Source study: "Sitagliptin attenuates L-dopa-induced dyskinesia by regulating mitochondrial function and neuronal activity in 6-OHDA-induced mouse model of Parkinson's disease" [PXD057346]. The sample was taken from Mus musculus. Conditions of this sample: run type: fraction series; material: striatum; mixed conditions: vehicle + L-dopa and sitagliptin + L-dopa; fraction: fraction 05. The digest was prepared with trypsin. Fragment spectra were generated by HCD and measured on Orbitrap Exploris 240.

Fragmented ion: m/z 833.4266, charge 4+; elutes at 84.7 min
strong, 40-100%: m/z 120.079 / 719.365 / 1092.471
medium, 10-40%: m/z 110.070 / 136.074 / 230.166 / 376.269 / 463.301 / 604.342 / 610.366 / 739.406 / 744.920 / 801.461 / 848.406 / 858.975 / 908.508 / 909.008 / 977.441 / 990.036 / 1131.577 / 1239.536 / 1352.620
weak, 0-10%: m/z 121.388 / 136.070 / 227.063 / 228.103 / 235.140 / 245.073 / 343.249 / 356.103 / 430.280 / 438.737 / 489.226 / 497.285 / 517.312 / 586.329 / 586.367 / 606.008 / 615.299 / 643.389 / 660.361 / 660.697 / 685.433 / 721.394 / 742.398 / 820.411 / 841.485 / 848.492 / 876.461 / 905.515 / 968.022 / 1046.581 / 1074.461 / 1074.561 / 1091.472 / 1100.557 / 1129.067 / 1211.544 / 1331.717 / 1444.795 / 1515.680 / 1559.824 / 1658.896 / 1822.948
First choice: [+229.1629]-LSSSDEEDFLYVDIK[+229.1629]GPTHEFSK[+229.1629] - 0.99
Monoisotopic mass: 3329.7276 Da
Mass error: -15.1 ppm
Intensity explained: 91%
Bond coverage: 21 of 22
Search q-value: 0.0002
From protein: Murinoglobulin-1 (Mug1, P28665)
Protein positions: 94-116
Measured neutral mass: 3329.677 Da
Peak annotations:
mz,ion
110.070,imm(H)
120.079,imm(F)
136.074,imm(Y)
227.063,internal-DE-H2O
230.166,intact tag
245.073,internal-DE
343.249,b1+
376.269,y1+
430.280,b2+
438.737,y5++
463.301,y2+
517.312,b3+
586.329,b4-H2O+
586.367,internal-DIK[+229.1629]
604.342,b4+
606.008,y12+++
610.366,y3+
643.389,internal-DIK[+229.1629]G
660.361,y13+++
660.697,y13+++ M+1
685.433,internal-VDIK[+229.1629]
719.365,b5+
721.394,y4-H2O+
739.406,y4+
744.920,y9++
801.461,y10++
820.411,a6+
848.406,b6+
858.975,y11++
876.461,y5+
908.508,y12++
909.008,y12++ M+1
977.441,b7+
990.036,y13++
1046.581,y14++
1074.461,b8-H2O+
1074.561,y7+
1092.471,b8+
1100.557,b15++
1129.067,b16++
1131.577,y8+
1211.544,a9+
1239.536,b9+
1352.620,b10+
1515.680,b11+